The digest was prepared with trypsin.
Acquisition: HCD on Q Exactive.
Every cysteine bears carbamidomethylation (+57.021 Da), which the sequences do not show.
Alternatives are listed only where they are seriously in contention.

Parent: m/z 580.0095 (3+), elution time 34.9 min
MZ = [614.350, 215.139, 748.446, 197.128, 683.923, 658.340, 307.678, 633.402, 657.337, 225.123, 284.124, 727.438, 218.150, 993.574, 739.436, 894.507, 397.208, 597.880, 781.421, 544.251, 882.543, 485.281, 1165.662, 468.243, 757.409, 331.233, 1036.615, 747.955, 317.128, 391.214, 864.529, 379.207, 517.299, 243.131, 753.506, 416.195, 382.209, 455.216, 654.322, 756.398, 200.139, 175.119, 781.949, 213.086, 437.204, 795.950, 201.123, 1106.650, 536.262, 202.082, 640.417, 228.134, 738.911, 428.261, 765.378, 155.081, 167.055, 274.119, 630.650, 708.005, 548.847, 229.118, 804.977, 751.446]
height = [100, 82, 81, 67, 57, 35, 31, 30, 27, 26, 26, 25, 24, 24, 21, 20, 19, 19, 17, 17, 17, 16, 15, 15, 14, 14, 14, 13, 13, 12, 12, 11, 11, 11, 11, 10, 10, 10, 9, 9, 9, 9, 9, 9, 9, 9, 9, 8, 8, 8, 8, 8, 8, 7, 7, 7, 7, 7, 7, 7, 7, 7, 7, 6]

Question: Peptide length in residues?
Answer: Number of residues: 16.

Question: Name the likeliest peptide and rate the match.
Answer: EIQ(+0.98)TAVRLVLPGELAK
P(correct): 0.99

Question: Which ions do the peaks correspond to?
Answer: 155.08 internal PG | 200.14 y2-H2O | 201.12 y2-NH3 | 215.14 a2 | 218.15 y2 | 225.12 b2-H2O | 243.13 b2 | 284.12 internal PGE | 307.68 y6(2+) | 331.23 y3 | 391.21 b7-H2O(2+) | 397.21 internal LPGE | 428.26 internal TAVR | 455.22 b4-H2O | 468.24 internal PGELA | 517.30 y5 | 597.88 y11(2+) | 614.35 y6 | 633.40 y12(2+) | 683.92 y13(2+) | 727.44 y7 | 739.44 y14-H2O(2+) | 748.45 y14(2+) | 781.42 b7-H2O | 804.98 y15(2+) | 894.51 b8-H2O | 993.57 b9-H2O | 1106.65 b10-H2O

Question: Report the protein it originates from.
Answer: Histone H2B (HIS2B, P93354, Nicotiana tabacum), residues 115 to 130 (other genes whose proteins hold it: 21).

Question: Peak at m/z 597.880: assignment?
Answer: m/z 597.880, ion y11(2+), the last 11 residues (VRLVLPGELAK), charge 2+.